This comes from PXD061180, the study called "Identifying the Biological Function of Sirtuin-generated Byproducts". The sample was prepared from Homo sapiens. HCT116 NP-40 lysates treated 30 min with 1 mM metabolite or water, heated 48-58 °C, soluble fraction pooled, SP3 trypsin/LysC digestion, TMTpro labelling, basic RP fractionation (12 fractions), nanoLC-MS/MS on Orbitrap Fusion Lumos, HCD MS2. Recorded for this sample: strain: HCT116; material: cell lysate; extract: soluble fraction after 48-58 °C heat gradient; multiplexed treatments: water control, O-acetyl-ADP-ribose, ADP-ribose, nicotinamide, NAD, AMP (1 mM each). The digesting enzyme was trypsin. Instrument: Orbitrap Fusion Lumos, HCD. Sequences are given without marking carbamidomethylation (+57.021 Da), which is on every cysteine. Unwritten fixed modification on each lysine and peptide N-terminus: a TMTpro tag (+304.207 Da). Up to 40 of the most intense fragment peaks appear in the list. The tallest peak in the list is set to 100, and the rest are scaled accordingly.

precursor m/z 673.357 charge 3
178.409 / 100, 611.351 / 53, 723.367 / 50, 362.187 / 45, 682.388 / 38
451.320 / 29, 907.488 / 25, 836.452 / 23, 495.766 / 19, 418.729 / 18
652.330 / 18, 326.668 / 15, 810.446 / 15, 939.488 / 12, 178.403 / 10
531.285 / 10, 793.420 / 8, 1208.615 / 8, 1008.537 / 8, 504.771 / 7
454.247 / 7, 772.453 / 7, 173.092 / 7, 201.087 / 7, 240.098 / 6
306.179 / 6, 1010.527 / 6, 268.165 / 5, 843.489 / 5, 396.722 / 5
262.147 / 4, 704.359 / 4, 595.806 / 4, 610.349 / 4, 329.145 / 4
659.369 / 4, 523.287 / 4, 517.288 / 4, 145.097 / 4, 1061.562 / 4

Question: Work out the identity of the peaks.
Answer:
611.351	y2
723.367	b4
682.388	y3
451.320	y1
907.488	b6
836.452	b5
652.330	b3
810.446	y4
939.488	y5
793.420	y4-17
1208.615	b9
1008.537	b7
772.453	b5-64
173.092	internal AT
201.087	internal EA
306.179	y2^2
1010.527	y6
843.489	b6-64
329.145	internal AEQ
659.369	b4-64
523.287	b2
145.097	internal AT-28
1061.562	b8-18

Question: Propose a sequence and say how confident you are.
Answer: AM[Oxidation]EALATAEQACK
Confidence in the match: 99%
Other possibilities: nothing close

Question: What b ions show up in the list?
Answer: b2, b3, b4, b5, b6, b7 and b9.

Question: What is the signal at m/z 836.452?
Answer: The identity of the m/z 836.452 peak is b5: the first 5 residues (AMEAL), charge 1+.